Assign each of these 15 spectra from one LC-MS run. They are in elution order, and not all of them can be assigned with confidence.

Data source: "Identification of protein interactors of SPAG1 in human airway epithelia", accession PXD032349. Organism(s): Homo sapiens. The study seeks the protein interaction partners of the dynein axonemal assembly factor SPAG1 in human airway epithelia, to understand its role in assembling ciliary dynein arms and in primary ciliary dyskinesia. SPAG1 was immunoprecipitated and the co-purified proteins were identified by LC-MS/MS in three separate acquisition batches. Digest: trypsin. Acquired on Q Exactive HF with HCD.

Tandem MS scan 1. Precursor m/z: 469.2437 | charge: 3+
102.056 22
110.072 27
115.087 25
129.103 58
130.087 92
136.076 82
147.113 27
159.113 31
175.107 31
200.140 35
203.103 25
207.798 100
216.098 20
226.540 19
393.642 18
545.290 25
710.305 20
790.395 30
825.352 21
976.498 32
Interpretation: TTNLSVEEQKEK
How sure: probable
Other possibilities: none in contention
Explained peaks: y1 (147.113), y6 (790.395), y8 (976.498), y9^2 (545.290), b2 (203.103), y1-H2O (129.103), y1-NH3 (130.087), a2 (175.107), imm E (102.056)

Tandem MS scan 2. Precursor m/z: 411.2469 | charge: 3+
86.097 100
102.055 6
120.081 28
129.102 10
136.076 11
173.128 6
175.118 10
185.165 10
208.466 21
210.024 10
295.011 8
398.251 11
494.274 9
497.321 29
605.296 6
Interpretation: RAAVVIQAFTR
How sure: probable
Other possibilities: none in contention
Explained peaks: y1 (175.118), y4 (494.274), b4 (398.251), b5 (497.321), y5-NH3 (605.296), imm L/I (86.097), imm F (120.081)

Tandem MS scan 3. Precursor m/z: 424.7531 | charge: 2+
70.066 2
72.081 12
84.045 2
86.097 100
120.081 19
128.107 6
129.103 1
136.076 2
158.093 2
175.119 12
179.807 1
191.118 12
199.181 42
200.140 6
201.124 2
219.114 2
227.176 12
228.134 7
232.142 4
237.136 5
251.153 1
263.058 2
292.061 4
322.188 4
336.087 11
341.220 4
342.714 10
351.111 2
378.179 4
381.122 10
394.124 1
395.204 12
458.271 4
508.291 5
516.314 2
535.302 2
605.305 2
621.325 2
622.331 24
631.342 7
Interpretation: LLNIYGR
How sure: confident
Other possibilities: none in contention
Explained peaks: y1 (175.119), y2 (232.142), y3 (395.204), y4 (508.291), y5 (622.331), b2 (227.176), b3 (341.220), y1-NH3 (158.093), y3-NH3 (378.179), y5-NH3 (605.305), a2 (199.181), int(LN-CO) (200.140), int(LN) (228.134), imm L/I (86.097), imm Y (136.076)

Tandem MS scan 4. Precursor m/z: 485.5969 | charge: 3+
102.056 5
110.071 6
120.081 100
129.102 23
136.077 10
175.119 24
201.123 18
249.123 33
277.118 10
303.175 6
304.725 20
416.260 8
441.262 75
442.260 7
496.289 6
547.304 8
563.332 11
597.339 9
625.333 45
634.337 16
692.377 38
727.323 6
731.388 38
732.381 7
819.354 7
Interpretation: RLPEEVPSFQPR
How sure: confident
Other possibilities: none in contention
Explained peaks: y1 (175.119), y4 (547.304), y5 (634.337), y6 (731.388), b4 (496.289), b5 (625.333), a5 (597.339), imm E (102.056), imm F (120.081)

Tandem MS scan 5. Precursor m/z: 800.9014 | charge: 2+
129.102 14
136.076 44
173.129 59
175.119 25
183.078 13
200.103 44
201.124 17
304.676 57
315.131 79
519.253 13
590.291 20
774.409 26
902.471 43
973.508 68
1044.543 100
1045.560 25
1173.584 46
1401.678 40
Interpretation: AQDLEAAQALAQSER
How sure: confident
Other possibilities: none in contention
Explained peaks: y1 (175.119), y4 (519.253), y5 (590.291), y7 (774.409), y8 (902.471), y9 (973.508), y10 (1044.543), y11 (1173.584), b2 (200.103), b3 (315.131), b2-NH3 (183.078)

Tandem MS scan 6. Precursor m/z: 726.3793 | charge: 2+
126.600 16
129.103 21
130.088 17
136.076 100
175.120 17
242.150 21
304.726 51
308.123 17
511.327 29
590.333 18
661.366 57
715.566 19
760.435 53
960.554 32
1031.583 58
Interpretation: GAYEASLVAASTGVR
How sure: probable
Other possibilities: none in contention
Explained peaks: y1 (175.120), y6 (590.333), y7 (661.366), y8 (760.435), y10 (960.554), y11 (1031.583), int(VAA) (242.150), imm Y (136.076)

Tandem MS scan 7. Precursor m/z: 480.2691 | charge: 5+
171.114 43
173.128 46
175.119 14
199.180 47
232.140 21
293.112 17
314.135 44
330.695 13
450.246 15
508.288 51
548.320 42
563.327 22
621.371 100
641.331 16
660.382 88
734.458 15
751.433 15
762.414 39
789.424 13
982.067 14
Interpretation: ILSLQNHHIIENNHILYLGR
How sure: probable
Other possibilities: none in contention
Explained peaks: y1 (175.119), y2 (232.140), y4 (508.288), y5 (621.371), y6 (734.458), b7-NH3 (789.424), a2 (199.180)

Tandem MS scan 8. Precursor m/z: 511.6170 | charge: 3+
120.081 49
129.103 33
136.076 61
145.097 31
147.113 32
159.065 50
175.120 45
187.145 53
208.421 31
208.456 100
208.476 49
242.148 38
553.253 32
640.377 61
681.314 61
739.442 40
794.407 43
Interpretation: LRDAAIVIQC[Carbamidomethyl]AFR
How sure: probable
Other possibilities: none in contention
Explained peaks: y1 (175.120), y4 (553.253), y5 (681.314), y6 (794.407), b6 (640.377), b7 (739.442), int(IQ) (242.148), imm F (120.081)

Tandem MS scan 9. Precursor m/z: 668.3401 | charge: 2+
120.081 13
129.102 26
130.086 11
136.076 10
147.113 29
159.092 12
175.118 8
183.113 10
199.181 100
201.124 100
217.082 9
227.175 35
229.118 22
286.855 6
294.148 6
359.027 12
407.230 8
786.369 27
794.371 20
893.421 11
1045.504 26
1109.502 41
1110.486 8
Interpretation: LLSEVM[Oxidation]EELEK
How sure: probable
Other possibilities: none in contention
Explained peaks: y1 (147.113), y7 (893.421), y9 (1109.502), b2 (227.175), y1-H2O (129.102), y1-NH3 (130.086), y9-CH4SO (1045.504), a2 (199.181), int(LS-H2O) (183.113), int(LS) (201.124), int(SE) (217.082), int(EV) (229.118)

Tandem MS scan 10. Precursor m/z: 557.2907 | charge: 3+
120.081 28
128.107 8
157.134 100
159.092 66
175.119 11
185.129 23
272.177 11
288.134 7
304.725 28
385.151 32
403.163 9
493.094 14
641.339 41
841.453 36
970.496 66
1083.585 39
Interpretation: AIDTWIESISELHR
How sure: probable
Other possibilities: none in contention
Explained peaks: y1 (175.119), y5 (641.339), y7 (841.453), y8 (970.496), y9 (1083.585), b2 (185.129), a2 (157.134), int(TW) (288.134), int(DTW-H2O) (385.151), int(DTW) (403.163), imm W (159.092)

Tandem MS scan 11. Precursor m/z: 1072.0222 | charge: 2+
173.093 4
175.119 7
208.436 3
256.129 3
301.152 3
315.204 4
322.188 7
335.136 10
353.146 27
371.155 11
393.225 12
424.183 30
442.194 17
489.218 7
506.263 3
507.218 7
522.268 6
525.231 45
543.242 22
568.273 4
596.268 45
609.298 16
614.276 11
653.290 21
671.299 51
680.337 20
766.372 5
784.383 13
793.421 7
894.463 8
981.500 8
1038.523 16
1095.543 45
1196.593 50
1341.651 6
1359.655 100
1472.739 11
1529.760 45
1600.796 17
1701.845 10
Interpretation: IPEMLFSETGGGEKYNDKK
How sure: possible
Other possibilities: none in contention
Explained peaks: y8 (981.500), y9 (1038.523), y10 (1095.543), y11 (1196.593)

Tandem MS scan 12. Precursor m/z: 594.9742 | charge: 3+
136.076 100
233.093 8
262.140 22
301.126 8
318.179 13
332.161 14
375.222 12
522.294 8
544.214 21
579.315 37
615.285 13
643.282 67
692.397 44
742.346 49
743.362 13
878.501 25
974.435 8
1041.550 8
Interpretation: HYAGDVVYSVIGFIDK
How sure: confident
Other possibilities: none in contention
Explained peaks: y2 (262.140), y3 (375.222), y4 (522.294), y5 (579.315), y6 (692.397), y8 (878.501), y9 (1041.550), b2 (301.126), b5 (544.214), b6 (643.282), b7 (742.346), b9-H2O (974.435), a6 (615.285), int(IGF) (318.179), imm Y (136.076)

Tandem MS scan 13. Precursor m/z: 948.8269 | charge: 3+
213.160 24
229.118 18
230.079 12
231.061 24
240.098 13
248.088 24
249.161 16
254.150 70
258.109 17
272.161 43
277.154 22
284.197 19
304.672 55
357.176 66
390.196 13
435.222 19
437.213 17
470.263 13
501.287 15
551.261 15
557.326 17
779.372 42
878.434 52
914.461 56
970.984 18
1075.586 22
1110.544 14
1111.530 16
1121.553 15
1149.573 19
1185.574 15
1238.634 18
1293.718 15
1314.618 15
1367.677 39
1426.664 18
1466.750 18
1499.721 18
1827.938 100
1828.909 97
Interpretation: GTLYIVEQIPTYVEYSEQTDVLRK
How sure: probable
Other possibilities: none in contention
Explained peaks: y9 (1075.586), y10 (1238.634), y11 (1367.677), y12 (1466.750), y15 (1827.938), y15^2 (914.461), y16^2 (970.984), b3 (272.161), b4 (435.222), b3-H2O (254.150), int(VEQ) (357.176), int(IVEQ) (470.263)

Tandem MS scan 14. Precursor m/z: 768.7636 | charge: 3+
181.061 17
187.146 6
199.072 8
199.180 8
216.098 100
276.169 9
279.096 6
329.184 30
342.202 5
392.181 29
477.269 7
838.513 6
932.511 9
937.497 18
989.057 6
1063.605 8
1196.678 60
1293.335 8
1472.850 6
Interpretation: SQILDYLFKPNFGASLHILK
How sure: probable
Other possibilities: none in contention
Explained peaks: y3^2 (187.146), y8 (838.513), y11 (1196.678), b2 (216.098), b3 (329.184), b2-NH3 (199.072), int(FK) (276.169), int(DY) (279.096), int(ILD) (342.202), int(LDY) (392.181)

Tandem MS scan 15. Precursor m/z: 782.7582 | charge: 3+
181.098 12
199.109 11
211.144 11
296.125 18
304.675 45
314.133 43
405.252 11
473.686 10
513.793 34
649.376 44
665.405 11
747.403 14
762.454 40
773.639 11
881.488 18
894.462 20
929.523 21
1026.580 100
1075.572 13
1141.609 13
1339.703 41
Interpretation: TGSPPPPLFLPTDPPMAWLLAK
How sure: probable
Other possibilities: none in contention
Explained peaks: y8 (929.523), y9 (1026.580), y9^2 (513.793), y10 (1141.609), y12 (1339.703), b8 (747.403), b9 (894.462), int(PT-H2O) (181.098), int(PT) (199.109), int(PL) (211.144), int(PTD-H2O) (296.125), int(PTD) (314.133), int(PPPL) (405.252), int(PPPLFL) (665.405)